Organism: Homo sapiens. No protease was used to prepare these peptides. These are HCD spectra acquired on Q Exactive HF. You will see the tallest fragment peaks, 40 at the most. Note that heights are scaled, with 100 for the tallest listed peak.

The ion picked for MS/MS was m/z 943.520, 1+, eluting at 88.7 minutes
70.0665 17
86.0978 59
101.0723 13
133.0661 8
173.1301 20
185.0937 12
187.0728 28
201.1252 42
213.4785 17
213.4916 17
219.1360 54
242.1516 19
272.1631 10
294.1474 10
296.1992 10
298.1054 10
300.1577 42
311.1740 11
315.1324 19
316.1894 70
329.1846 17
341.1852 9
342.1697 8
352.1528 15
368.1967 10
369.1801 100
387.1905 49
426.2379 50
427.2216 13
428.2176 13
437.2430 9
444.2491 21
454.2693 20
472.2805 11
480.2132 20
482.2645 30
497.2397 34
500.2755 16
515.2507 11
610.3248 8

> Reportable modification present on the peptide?
Modifications to report: none.

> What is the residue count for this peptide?
Residues: 9.

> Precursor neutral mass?
Mass (neutral) 942.513 Da, computed as (m/z − 1.00728) × 1.

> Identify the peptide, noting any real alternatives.
1. GELSIQPSL (99%)

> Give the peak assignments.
[(70.0665, "P immonium"), (86.0978, "L/I immonium"), (101.0723, "Q immonium"), (185.0937, "internal PS"), (187.0728, "b2"), (201.1252, "y2-H2O"), (219.1360, "y2"), (242.1516, "internal IQ"), (272.1631, "a3"), (300.1577, "b3"), (311.1740, "internal SIQ-H2O"), (316.1894, "y3"), (329.1846, "internal SIQ"), (369.1801, "b4-H2O"), (387.1905, "b4"), (426.2379, "y4-H2O"), (427.2216, "y4-NH3"), (444.2491, "y4"), (472.2805, "a5"), (482.2645, "b5-H2O"), (500.2755, "b5"), (610.3248, "b6-H2O")]